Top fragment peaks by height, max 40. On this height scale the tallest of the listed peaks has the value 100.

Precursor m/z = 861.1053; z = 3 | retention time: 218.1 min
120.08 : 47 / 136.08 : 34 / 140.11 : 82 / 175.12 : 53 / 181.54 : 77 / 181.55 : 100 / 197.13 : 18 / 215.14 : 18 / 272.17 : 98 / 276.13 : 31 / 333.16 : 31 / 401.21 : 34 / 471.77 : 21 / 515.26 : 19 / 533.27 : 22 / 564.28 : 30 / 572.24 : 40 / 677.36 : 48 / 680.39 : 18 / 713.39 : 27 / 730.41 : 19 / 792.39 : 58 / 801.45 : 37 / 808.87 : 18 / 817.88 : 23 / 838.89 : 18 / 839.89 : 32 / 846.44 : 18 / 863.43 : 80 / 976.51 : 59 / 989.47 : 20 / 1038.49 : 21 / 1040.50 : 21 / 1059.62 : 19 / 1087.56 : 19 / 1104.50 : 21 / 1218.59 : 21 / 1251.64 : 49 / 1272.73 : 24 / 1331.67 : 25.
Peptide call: FGQVTPMEVDILFQLADLYEPR
Confidence: very high
Other possibilities: none in contention
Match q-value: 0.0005 | Protein match: Electrogenic aspartate/glutamate antiporter SLC25A13, mitochondrial (SLC25A13, Q9UJS0) | Position in protein: 261-282 | Protein's organism: Homo sapiens | Residues the ladder does not order: F1-Q3, V4-T5, P6-V9, F13-Q14
Marked peaks:
120.08,imm. F
136.08,imm. Y
175.12,y1
272.17,y2
276.13,internal FQ
333.16,b3
401.21,y3
515.26,b5-H2O
533.27,b5
564.28,y4
572.24,internal PMEVD
677.36,y5
730.41,y12-H2O^2+
792.39,y6
863.43,y7
976.51,y8
989.47,b9
1104.50,b10
1251.64,y10

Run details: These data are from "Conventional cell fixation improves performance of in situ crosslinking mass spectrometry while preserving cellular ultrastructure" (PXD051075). The study's record names Escherichia coli and Homo sapiens. Sample details: strain: A549; material: cells; treatment: 4% formaldehyde fixation; dose: 1 mM labeling reagent; time: 30 min labeling; medium: Ham's F-12K with 10% FBS. The proteins had been digested by trypsin. MS2 spectra: HCD, acquired on Orbitrap Eclipse.